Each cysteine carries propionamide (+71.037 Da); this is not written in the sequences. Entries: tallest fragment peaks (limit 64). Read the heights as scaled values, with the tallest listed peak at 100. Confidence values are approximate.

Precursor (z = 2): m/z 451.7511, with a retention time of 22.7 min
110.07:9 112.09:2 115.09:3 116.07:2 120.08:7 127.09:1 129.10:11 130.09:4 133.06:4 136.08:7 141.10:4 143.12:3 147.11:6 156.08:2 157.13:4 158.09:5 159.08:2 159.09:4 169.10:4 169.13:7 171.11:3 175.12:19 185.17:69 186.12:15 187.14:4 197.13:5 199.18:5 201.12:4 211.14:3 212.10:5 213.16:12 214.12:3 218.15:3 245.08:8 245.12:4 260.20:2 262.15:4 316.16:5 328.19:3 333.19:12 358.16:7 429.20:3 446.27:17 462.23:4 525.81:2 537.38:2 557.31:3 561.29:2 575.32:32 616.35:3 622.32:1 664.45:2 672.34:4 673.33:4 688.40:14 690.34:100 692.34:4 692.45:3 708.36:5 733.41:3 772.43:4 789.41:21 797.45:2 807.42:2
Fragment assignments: 112.09: Imm-R-NH3, 158.09: y1-NH3, 159.08: internal AS, 175.12: y1, 185.17: a2, 213.16: b2, 245.08: internal DE, 245.12: y2-NH3, 262.15: y2, 316.16: y3-NH3, 328.19: b3, 333.19: y3, 358.16: internal DEL, 429.20: internal DELA, 446.27: y4, 575.32: y5, 672.34: y6-H2O, 690.34: y6, 789.41: y7
Possible peptides:
#1 LVDELASR, 0.99
Modified residues: none | Chemical formula: C38H67N11O14 | Theoretical neutral mass: 901.4869 Da | Precursor mass error: +0.8 ppm | Bonds covered: 7 of 7 | Order not shown by the fragments: none

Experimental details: Proteins were cut into peptides with trypsin. MS used: Q Exactive.